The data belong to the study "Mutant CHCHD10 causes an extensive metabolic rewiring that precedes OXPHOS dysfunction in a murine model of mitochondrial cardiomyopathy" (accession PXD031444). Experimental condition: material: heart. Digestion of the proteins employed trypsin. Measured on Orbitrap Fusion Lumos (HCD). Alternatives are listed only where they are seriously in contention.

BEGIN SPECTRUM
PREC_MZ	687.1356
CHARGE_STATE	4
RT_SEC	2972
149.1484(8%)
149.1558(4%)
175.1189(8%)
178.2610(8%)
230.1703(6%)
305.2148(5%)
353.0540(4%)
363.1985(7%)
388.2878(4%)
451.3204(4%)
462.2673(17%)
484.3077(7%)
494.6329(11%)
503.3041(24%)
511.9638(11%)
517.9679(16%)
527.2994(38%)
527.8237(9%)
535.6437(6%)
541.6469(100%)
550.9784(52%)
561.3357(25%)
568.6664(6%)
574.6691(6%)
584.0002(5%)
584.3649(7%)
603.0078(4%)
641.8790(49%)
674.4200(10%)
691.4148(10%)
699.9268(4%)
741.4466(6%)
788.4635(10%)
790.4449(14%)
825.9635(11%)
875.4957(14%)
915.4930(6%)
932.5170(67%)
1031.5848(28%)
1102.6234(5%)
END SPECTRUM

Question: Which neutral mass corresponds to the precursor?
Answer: Result 2744.513 Da; calc: (m/z − 1.00728) × 4.

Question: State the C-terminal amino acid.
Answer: The residue is arginine (R).

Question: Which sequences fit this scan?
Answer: (+304.21)-K(+304.21)TESIDVM(+15.99)DAVGSNIVVSTR (high)

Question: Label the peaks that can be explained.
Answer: 175.1189 is y1 | 305.2148 is intact tag | 363.1985 is y3 | 462.2673 is y4 | 484.3077 is b3^2 | 527.8237 is b4^2 | 561.3357 is y5 | 584.3649 is b5^2 | 641.8790 is b6^2 | 674.4200 is y6 | 691.4148 is b7^2 | 788.4635 is y7 | 875.4957 is y8 | 915.4930 is y9-NH3 | 932.5170 is y9 | 1031.5848 is y10 | 1102.6234 is y11

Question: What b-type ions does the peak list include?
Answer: b3, b4, b5, b6 and b7.

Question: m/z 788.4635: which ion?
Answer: The peak at m/z 788.4635 belongs to y7, i.e. the last 7 residues (NIVVSTR), charge 1+.

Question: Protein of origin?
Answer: NADH-ubiquinone oxidoreductase 75 kDa subunit, mitochondrial (Ndufs1, Q91VD9), residues 247 to 266.